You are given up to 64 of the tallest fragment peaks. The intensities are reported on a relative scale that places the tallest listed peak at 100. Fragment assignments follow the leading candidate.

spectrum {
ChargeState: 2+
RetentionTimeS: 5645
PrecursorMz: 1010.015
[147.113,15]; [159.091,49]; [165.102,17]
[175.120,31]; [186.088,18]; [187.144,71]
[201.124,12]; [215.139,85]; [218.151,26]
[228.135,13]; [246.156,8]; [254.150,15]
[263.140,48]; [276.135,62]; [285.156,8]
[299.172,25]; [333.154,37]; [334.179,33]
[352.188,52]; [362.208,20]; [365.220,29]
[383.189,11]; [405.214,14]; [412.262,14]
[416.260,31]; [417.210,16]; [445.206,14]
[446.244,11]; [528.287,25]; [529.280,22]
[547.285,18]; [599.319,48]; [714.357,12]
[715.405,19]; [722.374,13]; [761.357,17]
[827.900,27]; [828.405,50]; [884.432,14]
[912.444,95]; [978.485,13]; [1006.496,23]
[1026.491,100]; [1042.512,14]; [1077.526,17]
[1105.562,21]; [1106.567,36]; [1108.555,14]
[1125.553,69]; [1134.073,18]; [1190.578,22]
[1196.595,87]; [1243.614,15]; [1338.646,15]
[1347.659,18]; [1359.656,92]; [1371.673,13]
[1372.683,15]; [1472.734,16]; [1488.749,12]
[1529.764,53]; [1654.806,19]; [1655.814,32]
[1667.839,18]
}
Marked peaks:
y1: 147.11
y2: 218.15
y3: 365.22
y4: 528.29
y5: 599.32
y6: 714.36
y8: 912.44
y9: 1026.49
y10: 1125.55
y11: 1196.60
y12: 1359.66
y13: 1472.73
y14: 1529.76
b2: 215.14
b3: 362.21
b5: 547.29
b15: 1654.81
y2-NH3: 201.12
b5-H2O: 529.28
a2: 187.14
internal QG: 186.09
internal FQ: 276.14
internal AVN: 285.16
internal QGL: 299.17
internal FQG: 333.15
internal GLY: 334.18
internal GLYA: 405.21
b15 M+1: 1655.81
First choice: TLFQGLYAVNPTDAYFAK [confident, 99%]
Bonds covered: 15 of 17 | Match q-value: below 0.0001 | Organism: Myxococcus xanthus | Order not shown by the fragments: T1-L2, P11-T12

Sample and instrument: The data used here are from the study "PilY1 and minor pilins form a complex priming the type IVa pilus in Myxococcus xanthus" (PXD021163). Sample organism: Myxococcus xanthus DK 1622. Experimental condition: strain: DK1622 derivative. Proteins were proteolysed with trypsin. The data come from Q Exactive.